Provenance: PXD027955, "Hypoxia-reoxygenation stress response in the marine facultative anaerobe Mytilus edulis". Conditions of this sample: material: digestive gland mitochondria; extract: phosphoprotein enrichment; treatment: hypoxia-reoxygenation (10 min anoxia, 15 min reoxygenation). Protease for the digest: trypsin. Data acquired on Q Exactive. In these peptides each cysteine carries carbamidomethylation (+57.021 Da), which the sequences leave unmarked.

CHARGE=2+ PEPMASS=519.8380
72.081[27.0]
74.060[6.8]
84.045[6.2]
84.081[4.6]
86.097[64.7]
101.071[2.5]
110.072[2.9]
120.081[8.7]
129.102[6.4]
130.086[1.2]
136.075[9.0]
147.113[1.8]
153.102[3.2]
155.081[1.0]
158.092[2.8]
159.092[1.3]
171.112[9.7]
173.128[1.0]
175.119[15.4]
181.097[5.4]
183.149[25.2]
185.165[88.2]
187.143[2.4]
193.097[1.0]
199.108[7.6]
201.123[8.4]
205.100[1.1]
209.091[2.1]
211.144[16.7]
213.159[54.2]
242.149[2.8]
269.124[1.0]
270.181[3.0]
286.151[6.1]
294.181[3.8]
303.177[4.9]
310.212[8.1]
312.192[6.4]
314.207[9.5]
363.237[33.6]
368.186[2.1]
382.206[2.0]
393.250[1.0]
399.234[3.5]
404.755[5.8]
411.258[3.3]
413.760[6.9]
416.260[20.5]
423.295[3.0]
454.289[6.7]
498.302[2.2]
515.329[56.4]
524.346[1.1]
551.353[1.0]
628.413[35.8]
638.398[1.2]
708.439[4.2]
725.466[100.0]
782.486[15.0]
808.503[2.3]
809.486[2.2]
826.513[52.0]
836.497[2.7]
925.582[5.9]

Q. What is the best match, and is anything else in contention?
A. LVTPIVLQR
Confidence in the match: almost certain

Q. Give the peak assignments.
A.
y1	175.119
y2	303.177
y3	416.260
y4	515.329
y5	628.413
y6	725.466
y6(2+)	363.237
y7	826.513
y7(2+)	413.760
y8	925.582
b2	213.159
b3	314.207
b4	411.258
b5	524.346
y1-NH3	158.092
y2-NH3	286.151
y3-NH3	399.234
y4-NH3	498.302
y6-NH3	708.439
y7-H2O	808.503
y7-NH3	809.486
y7-H2O(2+)	404.755
y8-H2O(2+)	454.289
b4-H2O	393.250
a2	185.165
internal TP-CO	171.112
internal VT-CO	173.128
internal TP-H2O	181.097
internal PI-CO	183.149
internal TP	199.108
internal VT	201.123
internal PI	211.144
internal LQ	242.149
internal TPI-H2O	294.181
internal PIV	310.212
internal TPI	312.192
internal PIVL	423.295
internal PIVLQ	551.353
imm. V	72.081
imm. T	74.060
imm. Q-NH3	84.045
imm. L/I	86.097
imm. Q	101.071

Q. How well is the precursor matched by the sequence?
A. Referenced to the computed m/z of 519.8371, the error is +1.7 ppm.

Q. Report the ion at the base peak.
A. m/z 725.466 is due to y6, that is, the last 6 residues (PIVLQR), charge 1+.

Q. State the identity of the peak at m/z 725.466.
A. Assignment for m/z 725.466: y6, i.e. the last 6 residues (PIVLQR), charge 1+.